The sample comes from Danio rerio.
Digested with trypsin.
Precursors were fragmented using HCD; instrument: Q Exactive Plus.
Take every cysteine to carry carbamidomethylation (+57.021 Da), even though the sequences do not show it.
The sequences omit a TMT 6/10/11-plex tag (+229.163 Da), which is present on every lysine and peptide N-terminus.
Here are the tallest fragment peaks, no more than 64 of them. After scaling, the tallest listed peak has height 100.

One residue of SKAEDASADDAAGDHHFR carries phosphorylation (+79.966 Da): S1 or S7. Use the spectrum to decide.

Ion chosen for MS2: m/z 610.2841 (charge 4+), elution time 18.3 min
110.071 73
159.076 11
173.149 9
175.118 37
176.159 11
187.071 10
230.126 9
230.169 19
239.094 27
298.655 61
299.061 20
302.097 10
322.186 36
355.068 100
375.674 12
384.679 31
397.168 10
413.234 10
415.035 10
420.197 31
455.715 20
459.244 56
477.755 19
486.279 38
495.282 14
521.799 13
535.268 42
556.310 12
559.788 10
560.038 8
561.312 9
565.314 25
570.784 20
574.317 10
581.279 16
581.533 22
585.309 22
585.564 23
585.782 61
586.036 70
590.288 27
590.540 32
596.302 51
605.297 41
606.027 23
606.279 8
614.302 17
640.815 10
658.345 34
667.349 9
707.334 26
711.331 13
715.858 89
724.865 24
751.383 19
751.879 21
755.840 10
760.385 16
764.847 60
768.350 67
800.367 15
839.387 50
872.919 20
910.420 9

Placement on S1 fits b4^2+ at 477.755, b5^2+ at 535.268 and b6^2+ at 570.784; placement on S7 does not. Assigned site S1: S[Phospho]KAEDASADDAAGDHHFR.

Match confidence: very strong, 99%
Annotated peaks: immonium H = 110.071 | int. AS = 159.076 | y1 = 175.118 | int. DA = 187.071 | y3^2+ = 230.126 | intact tag = 230.169 | y4^2+ = 298.655 | int. ADD = 302.097 | y2 = 322.186 | y6-18^2+ = 375.674 | y6^2+ = 384.679 | b1 = 397.168 | b3^2+ = 413.234 | y7^2+ = 420.197 | y8^2+ = 455.715 | y3 = 459.244 | b4^2+ = 477.755 | b5-98^2+ = 486.279 | b6-98^2+ = 521.799 | b5^2+ = 535.268 | b7-98^2+ = 565.314 | b6^2+ = 570.784 | precursor-98^4+ = 585.782 | precursor-98^4+ isotope = 586.036 | y4 = 596.302 | b7-18^2+ = 605.297 | precursor-17^4+ = 606.027 | precursor-17^4+ isotope = 606.279 | b7^2+ = 614.302 | b8-18^2+ = 640.815 | b9-98^2+ = 658.345 | b9^2+ = 707.334 | y5 = 711.331 | b10-98^2+ = 715.858 | b11-98^2+ = 751.383 | b11-98^2+ isotope = 751.879 | b10-18^2+ = 755.840 | b10^2+ = 764.847 | y6 = 768.350 | b11^2+ = 800.367 | y7 = 839.387 | b14-98^2+ = 872.919 | y8 = 910.420